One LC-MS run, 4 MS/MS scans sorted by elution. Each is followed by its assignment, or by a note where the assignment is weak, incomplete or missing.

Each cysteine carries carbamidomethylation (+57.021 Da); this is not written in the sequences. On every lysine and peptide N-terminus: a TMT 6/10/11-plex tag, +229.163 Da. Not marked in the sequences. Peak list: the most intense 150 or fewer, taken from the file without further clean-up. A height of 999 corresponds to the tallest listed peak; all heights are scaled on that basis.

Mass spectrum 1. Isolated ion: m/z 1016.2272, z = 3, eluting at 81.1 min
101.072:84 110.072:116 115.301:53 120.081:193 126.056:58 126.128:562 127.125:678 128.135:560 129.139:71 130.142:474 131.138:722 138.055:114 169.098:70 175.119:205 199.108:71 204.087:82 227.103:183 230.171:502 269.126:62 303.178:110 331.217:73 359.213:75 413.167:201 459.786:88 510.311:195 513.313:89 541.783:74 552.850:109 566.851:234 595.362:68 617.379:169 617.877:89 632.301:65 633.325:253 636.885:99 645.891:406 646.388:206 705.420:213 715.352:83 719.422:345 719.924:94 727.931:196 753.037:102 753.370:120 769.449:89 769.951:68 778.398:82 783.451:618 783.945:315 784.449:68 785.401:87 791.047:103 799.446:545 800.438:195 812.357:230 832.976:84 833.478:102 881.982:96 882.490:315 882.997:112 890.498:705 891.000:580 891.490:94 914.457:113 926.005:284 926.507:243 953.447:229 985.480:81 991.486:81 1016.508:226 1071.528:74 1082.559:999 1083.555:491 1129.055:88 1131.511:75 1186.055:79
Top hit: TKTETITGFQVDAIPAN[Deamidated]GQTPIQR picked at isotope +1
Match probability: 90%
Protein: Fibronectin (FN1, A0ABI7ZUC0)
Position in protein: 1927-1950
Annotated peaks:
- immonium Q, 101.072
- immonium F, 120.081
- reporter ion, 126.128
- reporter ion, 127.125
- reporter ion, 128.135
- reporter ion, 129.139
- reporter ion, 130.142
- reporter ion, 131.138
- PA internal, 169.098
- y1, 175.119
- TP internal, 199.108
- tag ion, 230.171
- y2, 303.178
- b1, 331.217
- b4++, 459.786
- b5++, 510.311
- y4, 513.313
- y10++, 541.783
- b6++, 566.851
- b7++, 617.379
- b7++ 13C, 617.877
- b8-H2O++, 636.885
- b8++, 645.891
- b8++ 13C, 646.388
- b9++, 719.422
- b9++ 13C, 719.924
- b10++, 783.451
- y7, 799.446
- b11++, 832.976
- b11++ 13C, 833.478
- b12-NH3++, 881.982
- b12-NH3++ 13C, 882.490
- b12-NH3++ 13C2, 882.997
- b12++, 890.498
- b12++ 13C, 891.000
- y8, 914.457
- b13++, 926.005
- b13++ 13C, 926.507
- y10, 1082.559
- y10 13C, 1083.555

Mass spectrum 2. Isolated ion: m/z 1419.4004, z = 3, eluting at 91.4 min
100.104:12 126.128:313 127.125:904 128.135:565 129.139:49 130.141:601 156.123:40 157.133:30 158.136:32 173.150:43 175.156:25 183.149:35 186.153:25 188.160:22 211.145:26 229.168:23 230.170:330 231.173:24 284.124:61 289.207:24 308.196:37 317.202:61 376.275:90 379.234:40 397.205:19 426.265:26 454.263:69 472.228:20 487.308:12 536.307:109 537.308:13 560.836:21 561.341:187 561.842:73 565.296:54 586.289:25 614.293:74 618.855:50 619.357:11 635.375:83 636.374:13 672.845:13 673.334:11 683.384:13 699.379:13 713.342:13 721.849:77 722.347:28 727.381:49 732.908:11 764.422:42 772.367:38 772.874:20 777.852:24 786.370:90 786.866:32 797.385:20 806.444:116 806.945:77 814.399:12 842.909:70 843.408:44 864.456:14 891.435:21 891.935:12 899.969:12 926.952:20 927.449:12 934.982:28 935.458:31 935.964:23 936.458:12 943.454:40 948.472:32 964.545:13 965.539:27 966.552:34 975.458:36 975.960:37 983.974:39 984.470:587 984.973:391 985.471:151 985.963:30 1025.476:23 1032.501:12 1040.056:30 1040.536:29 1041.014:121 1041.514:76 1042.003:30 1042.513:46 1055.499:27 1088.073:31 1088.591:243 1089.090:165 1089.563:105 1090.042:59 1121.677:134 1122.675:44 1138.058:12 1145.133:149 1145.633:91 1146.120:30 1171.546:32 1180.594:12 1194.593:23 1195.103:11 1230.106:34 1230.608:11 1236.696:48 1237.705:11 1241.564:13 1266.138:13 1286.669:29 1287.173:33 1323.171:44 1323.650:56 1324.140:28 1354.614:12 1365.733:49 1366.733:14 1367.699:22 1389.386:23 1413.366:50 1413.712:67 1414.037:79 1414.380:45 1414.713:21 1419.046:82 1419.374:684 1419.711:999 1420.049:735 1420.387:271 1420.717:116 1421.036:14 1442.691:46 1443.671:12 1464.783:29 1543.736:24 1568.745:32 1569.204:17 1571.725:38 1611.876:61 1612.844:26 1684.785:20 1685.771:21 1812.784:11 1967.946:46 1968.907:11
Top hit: SHCISEVERDELPADLPPLAADFVEDKEVCK
Match probability: 75%
Annotated peaks:
- reporter ion, 126.128
- reporter ion, 127.125
- reporter ion, 128.135
- reporter ion, 129.139
- reporter ion, 130.141
- LP-CO internal, 183.149
- LP internal, 211.145
- tag ion, 230.170
- tag ion 13C, 231.173
- PAD internal, 284.124
- a1, 289.207
- LPP internal, 308.196
- b1, 317.202
- y1, 376.275
- PPLA internal, 379.234
- LPAD internal, 397.205
- a2, 426.265
- b2, 454.263
- b6++, 472.228
- KE internal, 487.308
- y2, 536.307
- y2 13C, 537.308
- y5++, 561.341
- y5++ 13C, 561.842
- PPLAAD internal, 565.296
- b8++, 586.289
- b3, 614.293
- y6++, 618.855
- y6++ 13C, 619.357
- y3, 635.375
- y3 13C, 636.374
- y7++, 683.384
- a4, 699.379
- b10-NH3++, 713.342
- b10++, 721.849
- b10++ 13C, 722.347
- b4, 727.381
- y8++, 732.908
- y4, 764.422
- b11-NH3++, 777.852
- b11++, 786.370
- b11++ 13C, 786.866
- y9++, 806.444
- y9++ 13C, 806.945
- b5, 814.399
- b12++, 842.909
- b12++ 13C, 843.408
- b13++, 891.435
- b13++ 13C, 891.935
- b14++, 926.952
- b14++ 13C, 927.449
- y12++, 934.982
- b6, 943.454
- b15-H2O++, 975.458
- b15-H2O++ 13C, 975.960
- b15++, 984.470
- b15++ 13C, 984.973
- b15++ 13C2, 985.471
- b15++ 13C3, 985.963
- b16-NH3++, 1032.501
- y14++, 1040.056
- b16++, 1041.014
- b16++ 13C, 1041.514
- y15++, 1088.591
- y15++ 13C, 1089.090
- y5, 1121.677
- y5 13C, 1122.675
- b18++, 1138.058
- y16++, 1145.133
- y16++ 13C, 1145.633
- b8, 1171.546
- b19++, 1194.593
- b19++ 13C, 1195.103
- b20++, 1230.106
- b20++ 13C, 1230.608
- y6, 1236.696
- y6 13C, 1237.705
- y19++, 1286.669
- y19++ 13C, 1287.173
- b22++, 1323.171
- y7, 1365.733
- y7 13C, 1366.733
- b10, 1442.691
- y8, 1464.783
- a11, 1543.736
- b11, 1571.725
- y9, 1611.876
- b12, 1684.785
- b15, 1967.946

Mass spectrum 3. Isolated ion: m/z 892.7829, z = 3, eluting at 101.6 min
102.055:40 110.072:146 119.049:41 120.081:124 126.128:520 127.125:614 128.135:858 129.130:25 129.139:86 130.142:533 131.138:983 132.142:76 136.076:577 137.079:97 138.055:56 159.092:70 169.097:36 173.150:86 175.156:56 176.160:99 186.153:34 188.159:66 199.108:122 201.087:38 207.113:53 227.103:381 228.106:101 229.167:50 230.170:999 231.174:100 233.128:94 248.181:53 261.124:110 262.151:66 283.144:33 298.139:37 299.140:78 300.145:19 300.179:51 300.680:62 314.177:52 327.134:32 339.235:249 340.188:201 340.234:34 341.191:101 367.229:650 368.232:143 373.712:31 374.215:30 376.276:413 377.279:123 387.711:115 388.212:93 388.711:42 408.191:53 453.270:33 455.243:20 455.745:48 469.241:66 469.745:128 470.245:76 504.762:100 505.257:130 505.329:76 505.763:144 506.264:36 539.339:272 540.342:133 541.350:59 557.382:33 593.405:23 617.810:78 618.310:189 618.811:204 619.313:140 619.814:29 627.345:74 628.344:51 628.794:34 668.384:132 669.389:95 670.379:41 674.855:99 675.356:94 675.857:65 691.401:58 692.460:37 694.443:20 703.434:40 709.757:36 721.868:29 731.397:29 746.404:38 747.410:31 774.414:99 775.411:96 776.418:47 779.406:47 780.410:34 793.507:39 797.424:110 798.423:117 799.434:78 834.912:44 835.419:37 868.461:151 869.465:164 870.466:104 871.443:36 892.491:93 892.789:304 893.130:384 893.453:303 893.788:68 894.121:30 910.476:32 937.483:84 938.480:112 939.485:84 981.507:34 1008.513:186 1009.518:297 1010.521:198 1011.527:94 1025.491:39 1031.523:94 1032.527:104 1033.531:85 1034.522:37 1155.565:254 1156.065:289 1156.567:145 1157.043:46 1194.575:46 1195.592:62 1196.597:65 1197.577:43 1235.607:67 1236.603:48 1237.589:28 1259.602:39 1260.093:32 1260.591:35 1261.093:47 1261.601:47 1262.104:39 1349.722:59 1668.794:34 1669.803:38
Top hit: none found

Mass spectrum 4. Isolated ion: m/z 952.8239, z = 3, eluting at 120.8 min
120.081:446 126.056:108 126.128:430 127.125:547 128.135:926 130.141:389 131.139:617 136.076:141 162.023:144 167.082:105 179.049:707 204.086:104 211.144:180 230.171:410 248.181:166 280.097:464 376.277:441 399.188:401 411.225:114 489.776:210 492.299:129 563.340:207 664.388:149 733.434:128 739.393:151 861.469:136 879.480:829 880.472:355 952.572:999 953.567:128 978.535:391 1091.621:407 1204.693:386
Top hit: YVATSQVLLPSVDVLQGSDDFLTC
Match probability: 90%
Protein: Ig-like domain-containing protein (A0ABI7Y275)
Position in protein: 42-65
Annotated peaks:
- immonium F, 120.081
- reporter ion, 126.128
- reporter ion, 127.125
- reporter ion, 128.135
- reporter ion, 130.141
- reporter ion, 131.139
- immonium Y, 136.076
- y1, 179.049
- LP internal, 211.144
- tag ion, 230.171
- y2, 280.097
- PSVD internal, 399.188
- b2, 492.299
- b3, 563.340
- b4, 664.388
- b6-H2O, 861.469
- b6, 879.480
- b7, 978.535
- b8, 1091.621
- b9, 1204.693

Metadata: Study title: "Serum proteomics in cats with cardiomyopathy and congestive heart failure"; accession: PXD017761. Sample source (organism): Felis catus. The study looks for serum protein biomarkers of feline primary cardiomyopathy with congestive heart failure. Serum from cats with cardiomyopathy and congestive heart failure, cats with asymptomatic cardiomyopathy and healthy cats was compared by TMT-based quantitative proteomics. Each run is a TMT sixplex pool of five samples plus a pooled internal standard. Experimental condition: material: serum. Proteolysis: trypsin. Which instrument? Q Exactive.